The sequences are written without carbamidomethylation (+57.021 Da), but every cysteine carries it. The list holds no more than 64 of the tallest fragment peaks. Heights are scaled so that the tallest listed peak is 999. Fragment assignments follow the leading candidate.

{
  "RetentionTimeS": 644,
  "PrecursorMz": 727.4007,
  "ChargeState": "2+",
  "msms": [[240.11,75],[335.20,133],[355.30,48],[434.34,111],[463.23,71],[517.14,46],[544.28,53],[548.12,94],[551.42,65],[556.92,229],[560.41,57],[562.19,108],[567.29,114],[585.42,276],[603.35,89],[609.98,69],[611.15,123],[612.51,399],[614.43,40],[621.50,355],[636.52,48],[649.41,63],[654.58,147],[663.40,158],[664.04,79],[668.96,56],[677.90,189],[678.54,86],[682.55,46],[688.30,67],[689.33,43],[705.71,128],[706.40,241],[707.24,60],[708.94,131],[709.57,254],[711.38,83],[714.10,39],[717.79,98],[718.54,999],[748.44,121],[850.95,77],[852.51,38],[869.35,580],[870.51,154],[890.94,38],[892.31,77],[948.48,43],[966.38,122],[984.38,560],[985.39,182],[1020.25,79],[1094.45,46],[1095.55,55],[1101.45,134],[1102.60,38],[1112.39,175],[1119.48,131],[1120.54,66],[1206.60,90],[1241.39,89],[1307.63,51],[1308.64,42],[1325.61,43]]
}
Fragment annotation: y3 (335.20) | y4 (434.34) | y5-H2O (544.28) | y10²⁺ (556.92) | y5 (562.19) | b5-H2O (567.29) | b5 (585.42) | y11-H2O²⁺ (612.51) | y11²⁺ (621.50) | y6 (649.41) | b12²⁺ (654.58) | y12²⁺ (677.90) | y7-H2O (688.30) | y7 (706.40) | y7 isotope (707.24) | precursor-H2O²⁺ (718.54) | b6 (748.44) | y8-NH3 (852.51) | y8 (869.35) | y8 isotope (870.51) | b8 (892.31) | y9 (984.38) | y9 isotope (985.39) | y10-H2O (1094.45) | y10-NH3 (1095.55) | b10-H2O (1101.45) | y10 (1112.39) | b10 (1119.48) | b10 isotope (1120.54) | b11 (1206.60) | y11 (1241.39) | b12 (1307.63) | b12 isotope (1308.64)
Peptide call: VLEKDYGSKVSTK
Certainty: 99%
Modifications: none
Molecular formula: C64H108N16O22
Error: +3.1 ppm
Explained intensity: 71%
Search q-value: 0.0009
Protein: Foldase protein PrsA 1 (prsA1, Q88X05)
Measured neutral mass: 1452.787 Da
Stretches of unproven order: none

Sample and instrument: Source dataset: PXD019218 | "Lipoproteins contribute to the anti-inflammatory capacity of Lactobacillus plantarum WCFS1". Sample from Lactiplantibacillus plantarum WCFS1. Experimental condition: strain: WCFS1; material: culture supernatant proteins; medium: chemically defined medium; extract: TCA precipitation, SDS-PAGE gel slices; genotype: lgt deletion mutant; fraction: gel slice 5. The proteins were cleaved with trypsin. The fragmentation method was CID, and the measurements were made on LTQ Orbitrap. Expect fragment mass errors of up to 0.5 m/z.